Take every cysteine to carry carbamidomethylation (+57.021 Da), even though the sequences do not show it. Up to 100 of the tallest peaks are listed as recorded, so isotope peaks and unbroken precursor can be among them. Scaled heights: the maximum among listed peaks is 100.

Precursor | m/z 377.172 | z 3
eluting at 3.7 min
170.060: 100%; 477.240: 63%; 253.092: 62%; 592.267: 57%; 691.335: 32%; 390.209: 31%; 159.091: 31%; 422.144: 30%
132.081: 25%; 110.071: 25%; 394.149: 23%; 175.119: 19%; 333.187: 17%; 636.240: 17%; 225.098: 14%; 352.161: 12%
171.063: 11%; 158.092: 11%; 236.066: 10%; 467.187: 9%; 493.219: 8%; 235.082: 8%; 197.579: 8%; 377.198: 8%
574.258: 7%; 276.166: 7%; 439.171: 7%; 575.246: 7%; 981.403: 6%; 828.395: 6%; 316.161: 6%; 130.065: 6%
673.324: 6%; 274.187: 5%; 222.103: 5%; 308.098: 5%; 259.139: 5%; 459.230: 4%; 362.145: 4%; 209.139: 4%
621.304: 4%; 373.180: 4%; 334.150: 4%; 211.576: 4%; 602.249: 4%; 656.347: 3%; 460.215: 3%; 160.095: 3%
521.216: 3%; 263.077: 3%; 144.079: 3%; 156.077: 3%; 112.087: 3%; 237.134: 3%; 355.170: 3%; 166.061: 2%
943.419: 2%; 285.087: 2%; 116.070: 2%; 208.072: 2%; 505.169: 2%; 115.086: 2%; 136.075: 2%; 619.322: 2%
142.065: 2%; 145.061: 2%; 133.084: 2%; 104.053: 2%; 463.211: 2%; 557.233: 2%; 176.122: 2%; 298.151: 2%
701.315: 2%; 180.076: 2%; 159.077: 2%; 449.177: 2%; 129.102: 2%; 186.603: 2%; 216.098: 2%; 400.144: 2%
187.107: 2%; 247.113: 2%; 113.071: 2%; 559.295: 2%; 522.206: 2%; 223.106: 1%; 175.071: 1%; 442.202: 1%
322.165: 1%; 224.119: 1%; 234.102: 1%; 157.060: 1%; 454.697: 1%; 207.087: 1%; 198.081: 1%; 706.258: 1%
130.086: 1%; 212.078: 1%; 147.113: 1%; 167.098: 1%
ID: WDHVDSGGTR
Assignment confidence: very high
Competing matches: -
Mods: none | Chemical formula: C47H68N16O17 | Matched intensity: 56% | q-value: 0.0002
Ion assignments: y1+ = 175.12, y2+ = 276.17, y3+ = 333.19, y3++ = 167.10, y4+ = 390.21, y5+ = 477.24, y6+ = 592.27, y7+ = 691.34, y8+ = 828.40, y9+ = 943.42, b3+ = 439.17, y1-NH3+ = 158.09, y2-NH3+ = 259.14, y3-NH3+ = 316.16, y4-NH3+ = 373.18, y4-H2O++ = 186.60, y5-H2O+ = 459.23, y5-NH3+ = 460.22, y6-H2O+ = 574.26, y6-NH3+ = 575.25, y7-H2O+ = 673.32, y9-H2O++ = 463.21, internal SG = 145.06, internal GT = 159.08, internal HV-CO = 209.14, internal GGT = 216.10, internal DH-CO = 225.10, internal HV = 237.13, internal DH = 253.09, internal DHV = 352.16, internal DHVD = 467.19, H immonium = 110.07, R-NH3 immonium = 112.09, W immonium = 159.09, W immonium M+1 = 160.10, y1+ M+1 = 176.12

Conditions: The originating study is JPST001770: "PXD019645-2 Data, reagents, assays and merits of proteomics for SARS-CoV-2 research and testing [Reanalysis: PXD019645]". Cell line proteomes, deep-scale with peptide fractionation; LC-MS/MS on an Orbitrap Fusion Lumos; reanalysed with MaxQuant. Digestion of the proteins employed trypsin. Measurements were performed with Orbitrap Fusion Lumos as the instrument.